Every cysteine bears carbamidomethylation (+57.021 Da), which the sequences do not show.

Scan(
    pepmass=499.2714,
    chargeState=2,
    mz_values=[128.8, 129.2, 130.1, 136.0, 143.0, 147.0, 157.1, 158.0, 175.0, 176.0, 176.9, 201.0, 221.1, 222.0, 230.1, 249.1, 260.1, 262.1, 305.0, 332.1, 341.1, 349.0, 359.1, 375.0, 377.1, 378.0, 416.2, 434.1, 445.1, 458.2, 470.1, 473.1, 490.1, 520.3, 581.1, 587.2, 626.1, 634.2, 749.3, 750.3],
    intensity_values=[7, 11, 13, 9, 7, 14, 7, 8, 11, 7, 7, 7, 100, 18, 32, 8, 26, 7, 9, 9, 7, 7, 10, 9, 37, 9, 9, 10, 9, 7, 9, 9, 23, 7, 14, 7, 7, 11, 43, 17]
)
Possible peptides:
#1 TFDNFLLK - 0.99
Elemental formula: C48H72N10O13 | Monoisotopic mass: 996.5280 Da | Share of listed intensity explained: 45% | Cleavages seen: 5 of 7 | Precursor neutral mass: 996.528 Da | Residues the ladder does not order: T1-F2, F5-L6
Peaks accounted for: 129.2 is y1-H2O, 147.0 is y1, 221.1 is a2, 249.1 is b2, 260.1 is y2, 490.1 is p-H2O++, 520.3 is y4, 634.2 is y5, 749.3 is y6, 750.3 is y6 isotope

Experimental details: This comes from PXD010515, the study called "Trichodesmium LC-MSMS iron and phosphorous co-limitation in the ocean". Organism of origin: Trichodesmium erythraeum IMS101. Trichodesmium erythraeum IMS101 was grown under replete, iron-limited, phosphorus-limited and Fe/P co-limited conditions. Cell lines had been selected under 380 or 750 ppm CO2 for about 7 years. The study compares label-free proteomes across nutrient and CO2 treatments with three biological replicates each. Sample details: strain: IMS101. Cleavage enzyme: trypsin. Instrument | Orbitrap Fusion. Low-resolution MS/MS; allow 0.5 m/z on fragment masses.